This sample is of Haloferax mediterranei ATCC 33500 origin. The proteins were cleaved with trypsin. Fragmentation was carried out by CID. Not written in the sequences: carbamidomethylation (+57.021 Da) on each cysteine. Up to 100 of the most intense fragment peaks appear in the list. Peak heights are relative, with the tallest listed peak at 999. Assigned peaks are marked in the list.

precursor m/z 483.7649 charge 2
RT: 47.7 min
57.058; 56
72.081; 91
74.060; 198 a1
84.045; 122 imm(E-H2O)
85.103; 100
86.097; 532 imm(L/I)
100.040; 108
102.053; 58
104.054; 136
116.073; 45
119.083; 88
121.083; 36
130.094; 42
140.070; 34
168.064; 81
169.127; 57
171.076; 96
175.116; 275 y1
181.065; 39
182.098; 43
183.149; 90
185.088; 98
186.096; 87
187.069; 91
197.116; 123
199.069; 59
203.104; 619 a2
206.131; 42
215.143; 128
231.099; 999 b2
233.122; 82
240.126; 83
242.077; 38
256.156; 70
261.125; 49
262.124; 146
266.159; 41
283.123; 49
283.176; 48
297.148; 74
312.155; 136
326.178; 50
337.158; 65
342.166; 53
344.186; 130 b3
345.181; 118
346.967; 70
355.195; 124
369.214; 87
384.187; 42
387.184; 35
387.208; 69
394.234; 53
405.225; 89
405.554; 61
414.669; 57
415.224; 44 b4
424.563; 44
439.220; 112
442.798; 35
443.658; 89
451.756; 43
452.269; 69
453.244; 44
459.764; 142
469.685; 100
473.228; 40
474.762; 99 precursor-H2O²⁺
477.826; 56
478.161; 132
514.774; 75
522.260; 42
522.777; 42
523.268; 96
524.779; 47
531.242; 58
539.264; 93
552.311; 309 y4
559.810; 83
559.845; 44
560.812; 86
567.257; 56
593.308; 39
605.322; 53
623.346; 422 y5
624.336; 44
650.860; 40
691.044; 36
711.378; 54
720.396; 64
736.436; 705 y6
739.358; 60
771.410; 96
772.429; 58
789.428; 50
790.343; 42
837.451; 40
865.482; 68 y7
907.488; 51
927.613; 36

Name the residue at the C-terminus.
Arginine (R).

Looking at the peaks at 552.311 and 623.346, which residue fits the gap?
The observed gap, 71.035, agrees with the residue mass of alanine (A), 71.037.

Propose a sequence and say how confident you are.
1. TEIATYLR [0.98]

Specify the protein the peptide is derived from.
Amphi-Trp domain-containing protein (HFX_2334, I3R711), residues 16 to 23.

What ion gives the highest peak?
It is b2 at m/z 231.099: the first 2 residues (TE), charge 1+.

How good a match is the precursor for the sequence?
The error is -3.0 ppm relative to the theoretical m/z of 483.7664.